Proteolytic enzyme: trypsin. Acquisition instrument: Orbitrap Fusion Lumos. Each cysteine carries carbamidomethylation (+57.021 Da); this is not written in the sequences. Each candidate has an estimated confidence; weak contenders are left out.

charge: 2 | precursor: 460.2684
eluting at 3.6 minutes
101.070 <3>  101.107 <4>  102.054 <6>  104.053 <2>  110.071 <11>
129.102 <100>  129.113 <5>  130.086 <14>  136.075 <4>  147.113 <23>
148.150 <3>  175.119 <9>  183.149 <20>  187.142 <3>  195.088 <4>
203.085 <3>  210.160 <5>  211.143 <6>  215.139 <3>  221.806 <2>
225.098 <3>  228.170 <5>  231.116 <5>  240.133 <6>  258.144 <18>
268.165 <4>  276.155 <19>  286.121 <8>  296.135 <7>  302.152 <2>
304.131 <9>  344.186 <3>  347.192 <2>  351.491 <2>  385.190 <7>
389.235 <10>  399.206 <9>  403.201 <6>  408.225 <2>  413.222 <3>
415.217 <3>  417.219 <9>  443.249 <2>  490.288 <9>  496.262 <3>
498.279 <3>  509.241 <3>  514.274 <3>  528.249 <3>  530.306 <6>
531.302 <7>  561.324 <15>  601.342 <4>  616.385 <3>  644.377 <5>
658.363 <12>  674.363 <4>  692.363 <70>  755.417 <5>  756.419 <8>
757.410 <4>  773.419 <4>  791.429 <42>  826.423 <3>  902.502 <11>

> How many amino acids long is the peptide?
The peptide has 8 residues.

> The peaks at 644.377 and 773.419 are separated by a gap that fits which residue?
The match is glutamate (E): gap 129.042, residue mass 129.043.

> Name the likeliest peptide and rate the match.
- KVMATIEK, 99%

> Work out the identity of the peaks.
147.113 -> y1; 276.155 -> y2; 389.235 -> y3; 490.288 -> y4; 561.324 -> y5; 692.363 -> y6; 791.429 -> y7; 228.170 -> b2; 531.302 -> b5; 644.377 -> b6; 773.419 -> b7; 129.102 -> y1-H2O; 130.086 -> y1-NH3; 258.144 -> y2-H2O; 674.363 -> y6-H2O; 210.160 -> b2-H2O; 211.143 -> b2-NH3; 413.222 -> b4-NH3; 514.274 -> b5-NH3; 755.417 -> b7-H2O; 101.107 -> a1; 616.385 -> a6; 187.142 -> internal TI-CO; 203.085 -> internal MA; 215.139 -> internal TI; 231.116 -> internal VM; 286.121 -> internal MAT-H2O; 302.152 -> internal VMA; 304.131 -> internal MAT; 403.201 -> internal VMAT; 415.217 -> internal ATIE; 417.219 -> internal MATI; 102.054 -> imm E; 104.053 -> imm M

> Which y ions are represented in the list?
y1, y2, y3, y4, y5, y6 and y7.

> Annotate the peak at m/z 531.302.
Identity of m/z 531.302: b5 - the first 5 residues (KVMAT), charge 1+.

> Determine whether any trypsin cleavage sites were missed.
No cut occurred after K1, so the count is 1.

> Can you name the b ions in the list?
b2, b5, b6 and b7.